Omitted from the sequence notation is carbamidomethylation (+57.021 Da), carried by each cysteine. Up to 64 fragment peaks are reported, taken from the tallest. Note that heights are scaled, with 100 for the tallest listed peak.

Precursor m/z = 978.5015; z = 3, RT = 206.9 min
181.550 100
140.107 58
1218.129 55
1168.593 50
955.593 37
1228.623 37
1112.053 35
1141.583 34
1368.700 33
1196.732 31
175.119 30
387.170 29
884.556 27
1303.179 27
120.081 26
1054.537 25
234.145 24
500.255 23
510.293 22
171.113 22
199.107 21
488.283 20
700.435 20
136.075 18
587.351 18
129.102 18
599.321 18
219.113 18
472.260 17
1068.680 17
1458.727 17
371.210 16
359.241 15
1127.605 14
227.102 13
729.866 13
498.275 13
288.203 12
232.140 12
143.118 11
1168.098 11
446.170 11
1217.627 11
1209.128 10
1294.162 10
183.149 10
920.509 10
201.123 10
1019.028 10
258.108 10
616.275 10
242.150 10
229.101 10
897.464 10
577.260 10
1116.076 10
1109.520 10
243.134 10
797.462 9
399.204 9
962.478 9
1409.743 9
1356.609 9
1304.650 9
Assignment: TPMGIVLDALEQQEEGINRLTDYISK (0.90)
Formula: C127H209N33O44S; Error: -0.9 ppm; Intensity explained: 21%; Cleavages seen: 8 of 25; Organism: Homo sapiens
Fragment annotation: 234.145 (y2 +SK), 510.293 (y4 +YI), 498.275 (y8++), 897.464 (y15++), 1168.098 (y20++), 1217.627 (y21++ +V), 199.107 (b2 +TP), 387.170 (b4 +MG), 500.255 (b5 +I), 599.321 (b6 +V), 129.102 (y1-H2O), 1209.128 (y21-NH3++), 171.113 (a2), 472.260 (a5), 136.075 (Imm-Y)

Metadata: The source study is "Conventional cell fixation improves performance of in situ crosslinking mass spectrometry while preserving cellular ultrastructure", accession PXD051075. Organisms in this study: Escherichia coli and Homo sapiens. Proteins were proteolysed with trypsin. How were the spectra acquired? On Orbitrap Eclipse, using HCD.